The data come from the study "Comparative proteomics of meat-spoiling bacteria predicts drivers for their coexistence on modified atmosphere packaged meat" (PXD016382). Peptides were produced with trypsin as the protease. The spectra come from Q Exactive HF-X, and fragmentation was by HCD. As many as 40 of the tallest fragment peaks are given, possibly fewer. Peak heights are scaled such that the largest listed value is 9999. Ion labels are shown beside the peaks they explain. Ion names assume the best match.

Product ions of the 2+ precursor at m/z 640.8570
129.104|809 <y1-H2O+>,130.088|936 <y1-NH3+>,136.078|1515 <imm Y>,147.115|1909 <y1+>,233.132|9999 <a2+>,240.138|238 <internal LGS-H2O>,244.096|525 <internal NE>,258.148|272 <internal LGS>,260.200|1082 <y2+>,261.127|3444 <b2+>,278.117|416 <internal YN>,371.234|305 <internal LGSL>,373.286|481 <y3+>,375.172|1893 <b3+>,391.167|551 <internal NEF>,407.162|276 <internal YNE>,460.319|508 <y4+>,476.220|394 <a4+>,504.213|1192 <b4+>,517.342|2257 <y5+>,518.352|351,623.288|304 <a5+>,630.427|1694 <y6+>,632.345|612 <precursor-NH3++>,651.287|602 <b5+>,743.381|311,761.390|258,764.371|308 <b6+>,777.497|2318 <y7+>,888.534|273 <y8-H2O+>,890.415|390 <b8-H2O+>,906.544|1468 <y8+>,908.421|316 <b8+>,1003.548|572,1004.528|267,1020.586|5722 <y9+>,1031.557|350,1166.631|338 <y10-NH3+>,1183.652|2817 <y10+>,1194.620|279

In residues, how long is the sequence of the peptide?
11 residues.

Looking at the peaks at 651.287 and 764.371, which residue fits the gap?
The gap is 113.084, which matches leucine or isoleucine (L/I), residue mass 113.084.

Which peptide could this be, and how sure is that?
1. PYNEFLGSLIK, almost certain, 99%

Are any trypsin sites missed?
Zero missed sites.

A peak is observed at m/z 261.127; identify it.
m/z 261.127 represents b2+, namely the first 2 residues (PY), charge 1+.

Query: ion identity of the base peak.
The ion a2+ accounts for m/z 233.132: the first 2 residues (PY), charge 1+, minus CO.